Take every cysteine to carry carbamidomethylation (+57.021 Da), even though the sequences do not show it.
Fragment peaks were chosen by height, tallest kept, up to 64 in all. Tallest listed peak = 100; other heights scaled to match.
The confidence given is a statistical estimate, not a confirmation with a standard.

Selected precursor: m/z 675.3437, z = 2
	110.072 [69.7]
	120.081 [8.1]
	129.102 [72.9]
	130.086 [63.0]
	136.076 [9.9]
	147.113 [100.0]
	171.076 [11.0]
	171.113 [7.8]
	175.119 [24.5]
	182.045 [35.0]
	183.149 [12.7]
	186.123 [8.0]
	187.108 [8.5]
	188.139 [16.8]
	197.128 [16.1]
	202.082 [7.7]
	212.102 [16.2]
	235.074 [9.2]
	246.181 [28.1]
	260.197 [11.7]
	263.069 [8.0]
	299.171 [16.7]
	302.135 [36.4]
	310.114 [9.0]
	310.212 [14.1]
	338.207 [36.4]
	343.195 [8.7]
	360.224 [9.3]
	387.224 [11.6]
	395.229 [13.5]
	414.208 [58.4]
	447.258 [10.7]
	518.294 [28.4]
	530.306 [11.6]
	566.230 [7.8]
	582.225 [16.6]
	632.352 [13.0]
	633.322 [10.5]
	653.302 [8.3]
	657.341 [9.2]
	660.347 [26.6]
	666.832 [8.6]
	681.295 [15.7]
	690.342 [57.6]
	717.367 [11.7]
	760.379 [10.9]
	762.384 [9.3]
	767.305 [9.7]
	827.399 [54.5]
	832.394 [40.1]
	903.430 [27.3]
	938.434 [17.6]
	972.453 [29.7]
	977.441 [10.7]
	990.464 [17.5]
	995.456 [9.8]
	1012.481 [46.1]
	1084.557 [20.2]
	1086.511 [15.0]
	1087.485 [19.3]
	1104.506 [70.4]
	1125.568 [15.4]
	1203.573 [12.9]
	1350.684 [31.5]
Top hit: [-17.0265]-QIIGQHGDASNVK (very strong, 99%)
PTMs: cyclisation to pyroglutamate on the N-terminus; Chemical formula: C57H92N18O20; Calculated mass: 1348.6735 Da; Precursor mass error: -0.5 ppm; Backbone bonds with an ion: 11 of 12; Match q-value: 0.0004
Annotation: 110.072 is H immonium; 129.102 is y1-H2O; 130.086 is y1-NH3; 147.113 is y1; 171.113 is int(IG); 197.128 is a2; 202.082 is int(SN); 246.181 is y2; 299.171 is int(IGQ); 310.114 is int(HGD); 310.212 is a3; 338.207 is b3; 343.195 is y3-NH3; 360.224 is y3; 395.229 is b4; 414.208 is y8^2+; 447.258 is y4; 518.294 is y5; 632.352 is a6; 633.322 is y6; 660.347 is b6; 666.832 is p-NH3^2+; 690.342 is y7; 717.367 is b7; 827.399 is y8; 832.394 is b8; 903.430 is b9; 938.434 is y9-NH3; 972.453 is b10-H2O; 990.464 is b10; 995.456 is y10-NH3; 1012.481 is y10; 1087.485 is b11-NH3; 1104.506 is b11; 1125.568 is y11; 1203.573 is b12

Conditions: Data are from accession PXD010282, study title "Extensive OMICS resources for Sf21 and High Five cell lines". The study's record names Spodoptera frugiperda and Trichoplusia ni. Sample details: strain: Sf21; material: cells; extract: tryptic peptides, high pH reversed-phase prefractionated; method: MaxQuant Andromeda peak list, HCD FTMS. The peptides result from digestion with trypsin. Fragment m/z values are singly charged equivalents where a charge could be assigned, and as recorded otherwise.